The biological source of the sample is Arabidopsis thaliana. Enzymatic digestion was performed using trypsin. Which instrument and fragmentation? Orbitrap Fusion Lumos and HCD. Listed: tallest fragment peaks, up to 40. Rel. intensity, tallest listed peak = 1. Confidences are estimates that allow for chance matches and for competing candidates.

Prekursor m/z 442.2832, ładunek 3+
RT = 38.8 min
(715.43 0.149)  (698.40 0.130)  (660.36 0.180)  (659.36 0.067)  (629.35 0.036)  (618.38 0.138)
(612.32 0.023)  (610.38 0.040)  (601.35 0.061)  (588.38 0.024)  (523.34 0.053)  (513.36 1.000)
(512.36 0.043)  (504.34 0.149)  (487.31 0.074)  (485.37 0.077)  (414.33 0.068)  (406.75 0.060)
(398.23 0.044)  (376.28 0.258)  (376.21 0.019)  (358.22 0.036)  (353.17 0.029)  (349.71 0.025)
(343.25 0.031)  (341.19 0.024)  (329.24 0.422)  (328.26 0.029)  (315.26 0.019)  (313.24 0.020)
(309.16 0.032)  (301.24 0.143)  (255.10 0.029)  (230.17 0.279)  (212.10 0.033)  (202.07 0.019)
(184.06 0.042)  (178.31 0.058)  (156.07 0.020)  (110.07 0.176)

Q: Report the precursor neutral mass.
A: 1323.828 Da; that is (m/z − 1.00728) times 3.

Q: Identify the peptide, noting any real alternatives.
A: (+229.16)-VLAPPNQK(+229.16)
Probability: 99%

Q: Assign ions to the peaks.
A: 212.10 = internal-PN | 230.17 = whole tag | 301.24 = a1+ | 309.16 = internal-PPN | 329.24 = b1+ | 349.71 = y4-NH3++ | 358.22 = y4++ | 376.28 = y1+ | 398.23 = y5-NH3++ | 406.75 = y5++ | 414.33 = a2+ | 485.37 = a3+ | 487.31 = y2-NH3+ | 504.34 = y2+ | 513.36 = b3+ | 601.35 = y3-NH3+ | 618.38 = y3+ | 698.40 = y4-NH3+ | 715.43 = y4+

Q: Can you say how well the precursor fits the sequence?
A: Theoretical m/z 442.2833; mass error -0.2 ppm.

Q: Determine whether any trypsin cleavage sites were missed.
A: No.

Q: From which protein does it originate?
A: PsbP-like protein 1, chloroplastic (PPL1, P82538), residues 150 to 157.

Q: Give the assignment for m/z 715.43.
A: It is y4+ at m/z 715.43: the last 4 residues (PNQK), charge 1+.